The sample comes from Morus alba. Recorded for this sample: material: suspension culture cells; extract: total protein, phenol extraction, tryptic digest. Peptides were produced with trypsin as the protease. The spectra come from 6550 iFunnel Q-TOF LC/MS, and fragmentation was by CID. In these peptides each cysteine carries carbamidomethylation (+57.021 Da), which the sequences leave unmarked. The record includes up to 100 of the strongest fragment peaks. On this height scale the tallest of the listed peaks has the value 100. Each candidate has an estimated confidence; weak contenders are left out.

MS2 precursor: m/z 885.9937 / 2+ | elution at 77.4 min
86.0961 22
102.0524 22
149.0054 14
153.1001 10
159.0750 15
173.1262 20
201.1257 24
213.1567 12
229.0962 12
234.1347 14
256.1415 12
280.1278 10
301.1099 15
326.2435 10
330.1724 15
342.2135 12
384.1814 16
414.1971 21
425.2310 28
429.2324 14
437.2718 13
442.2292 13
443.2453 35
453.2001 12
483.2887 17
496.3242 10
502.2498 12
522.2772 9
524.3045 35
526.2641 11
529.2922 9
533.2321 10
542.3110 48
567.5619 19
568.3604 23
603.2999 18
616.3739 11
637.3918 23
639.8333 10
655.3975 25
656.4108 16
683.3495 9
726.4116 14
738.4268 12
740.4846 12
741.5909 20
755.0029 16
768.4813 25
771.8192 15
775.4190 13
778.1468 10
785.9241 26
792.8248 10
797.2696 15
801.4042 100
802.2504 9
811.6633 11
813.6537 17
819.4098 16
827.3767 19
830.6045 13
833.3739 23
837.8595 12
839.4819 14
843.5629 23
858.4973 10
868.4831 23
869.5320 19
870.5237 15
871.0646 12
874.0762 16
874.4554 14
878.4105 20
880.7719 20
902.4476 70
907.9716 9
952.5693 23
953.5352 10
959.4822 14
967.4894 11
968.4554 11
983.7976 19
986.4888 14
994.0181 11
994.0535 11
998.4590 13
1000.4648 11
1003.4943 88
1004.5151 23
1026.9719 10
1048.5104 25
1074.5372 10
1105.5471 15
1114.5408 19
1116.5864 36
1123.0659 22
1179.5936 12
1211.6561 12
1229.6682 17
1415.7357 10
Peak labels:
y5: 603.2999
y7: 801.4042
y8: 902.4476
y9: 1003.4943
y9++: 502.2498
y10: 1116.5864
y11: 1229.6682
y14++: 785.9241
b2: 201.1257
b3: 330.1724
b4: 443.2453
b5: 542.3110
b6: 655.3975
b7: 768.4813
b8: 869.5320
y9-NH3: 986.4888
y11-H2O: 1211.6561
b4-H2O: 425.2310
b5-H2O: 524.3045
b6-H2O: 637.3918
b9-H2O: 952.5693
a2: 173.1262
a7: 740.4846
int. LV: 213.1567
int. LVL: 326.2435
immonium L/I: 86.0961
Suggested sequence: SIELVLLTTPTTPTER
Probability correct: 99%
Molecular formula: C78H135N19O27
Calculated monoisotopic mass: 1769.9775 Da
Precursor error: -2.6 ppm
Bonds covered: 9 of 15
Measured neutral mass: 1769.973 Da
Order not shown by the fragments: S1-I2, P10-T11, T12-R16